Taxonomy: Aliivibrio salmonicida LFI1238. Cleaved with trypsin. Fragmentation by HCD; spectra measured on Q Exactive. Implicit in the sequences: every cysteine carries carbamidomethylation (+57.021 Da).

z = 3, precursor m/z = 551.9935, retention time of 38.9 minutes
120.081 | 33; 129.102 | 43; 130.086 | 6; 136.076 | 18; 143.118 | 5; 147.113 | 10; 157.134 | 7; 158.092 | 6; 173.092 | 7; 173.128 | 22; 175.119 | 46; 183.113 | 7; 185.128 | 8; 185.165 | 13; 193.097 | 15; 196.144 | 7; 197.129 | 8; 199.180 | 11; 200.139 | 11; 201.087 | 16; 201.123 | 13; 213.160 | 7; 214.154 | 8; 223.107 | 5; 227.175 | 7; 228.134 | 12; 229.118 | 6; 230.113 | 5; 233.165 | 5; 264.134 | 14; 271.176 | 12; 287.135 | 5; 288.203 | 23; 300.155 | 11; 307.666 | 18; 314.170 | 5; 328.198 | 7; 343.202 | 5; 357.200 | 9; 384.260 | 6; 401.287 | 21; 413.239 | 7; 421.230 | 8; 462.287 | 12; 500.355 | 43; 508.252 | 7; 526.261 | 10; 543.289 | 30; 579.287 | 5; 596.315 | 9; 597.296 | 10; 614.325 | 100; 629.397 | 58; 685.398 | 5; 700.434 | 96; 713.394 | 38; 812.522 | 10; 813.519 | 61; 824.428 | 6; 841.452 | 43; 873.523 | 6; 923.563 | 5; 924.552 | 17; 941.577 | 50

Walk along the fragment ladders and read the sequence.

Taking the precursor at m/z 551.9935 with its charge of 3+, we get a neutral mass of 1652.959 Da.

y series, read from the C-terminus, beginning at water plus a proton (19.018):
y1 175.119: +156.101 = R
y2 288.203: +113.084 = L/I
y3 401.287: +113.084 = L/I
y4 500.355: +99.068 = V
y5 629.397: +129.042 = E
y6 700.434: +71.037 = A
y7 813.519: +113.085 = L/I
y8 941.577: +128.058 = Q
Interval from the last y ion to the full peptide (MH+): 712.39 = a gap, left open

Series: b; read from: N-terminus; start: a proton (1.007):
b(n) 328.198: +327.191 = a gap, left open
b(n) 543.289: +215.091 = a gap that fits N + T, or Q + S (order open)
b(n) 614.325: +71.036 = A
b(n) 713.394: +99.069 = V
b(n) 841.452: +128.058 = Q

Combined: [gap 327.191][gap 215.091]AVQLAEVLLR. These steps give only the mass of each gap. Each L may be isoleucine.

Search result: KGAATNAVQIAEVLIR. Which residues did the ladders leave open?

KGAA weighs 327.191, for the gap of 327.191.
TN weighs 215.091, for the gap of 215.091.
Whole peptide: calculated 1652.957 Da, measured 1652.959.

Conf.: very strong
Identified fragments: 175.119: y1; 288.203: y2; 401.287: y3; 500.355: y4; 629.397: y5; 700.434: y6; 813.519: y7; 941.577: y8; 328.198: b4; 543.289: b6; 614.325: b7; 307.666: b7++; 713.394: b8; 357.200: b8++; 841.452: b9; 421.230: b9++; 158.092: y1-NH3; 271.176: y2-NH3; 384.260: y3-NH3; 923.563: y8-H2O; 924.552: y8-NH3; 462.287: y8-H2O++; 120.081: b3-H2O++; 526.261: b6-NH3; 596.315: b7-H2O; 597.296: b7-NH3; 824.428: b9-NH3; 685.398: a8; 157.134: int. IA-CO; 173.092: int. AT; 185.128: int. IA; 185.165: int. VL-CO; 199.180: int. LI-CO; 200.139: int. VQ-CO; 201.087: int. AE; 201.123: int. EV-CO; 213.160: int. VL; 227.175: int. LI; 228.134: int. VQ; 229.118: int. EV; 287.135: int. ATN; 300.155: int. AEV; 314.170: int. IAE; 413.239: int. IAEV